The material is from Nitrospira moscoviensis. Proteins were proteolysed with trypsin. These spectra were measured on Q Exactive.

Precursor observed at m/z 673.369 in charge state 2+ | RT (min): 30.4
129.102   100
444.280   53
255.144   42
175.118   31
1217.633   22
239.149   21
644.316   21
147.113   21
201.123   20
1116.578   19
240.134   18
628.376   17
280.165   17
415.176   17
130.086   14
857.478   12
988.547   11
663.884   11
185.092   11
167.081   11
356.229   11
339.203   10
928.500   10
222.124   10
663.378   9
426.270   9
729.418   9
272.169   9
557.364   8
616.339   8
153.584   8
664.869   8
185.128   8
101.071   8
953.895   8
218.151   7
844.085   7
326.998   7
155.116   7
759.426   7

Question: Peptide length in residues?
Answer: The peptide is 12 residues long.

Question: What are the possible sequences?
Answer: KTSTAQLEQALR (confidence 90%)

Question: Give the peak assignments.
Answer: 175.118 -> y1; 1217.633 -> y11; 1116.578 -> y10; 857.478 -> y7; 928.500 -> y8; 729.418 -> y6; 616.339 -> y5; 664.869 -> precursor-NH3++; 101.071 -> imm Q

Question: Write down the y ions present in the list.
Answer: y1, y5, y6, y7, y8, y10 and y11.

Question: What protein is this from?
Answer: ANTAR domain-containing protein (NITMOv2_1249, A0A0K2GAP7), residues 5 to 16.

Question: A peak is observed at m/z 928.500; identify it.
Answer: The peak at m/z 928.500 comes from y8, that is, the last 8 residues (AQLEQALR), charge 1+.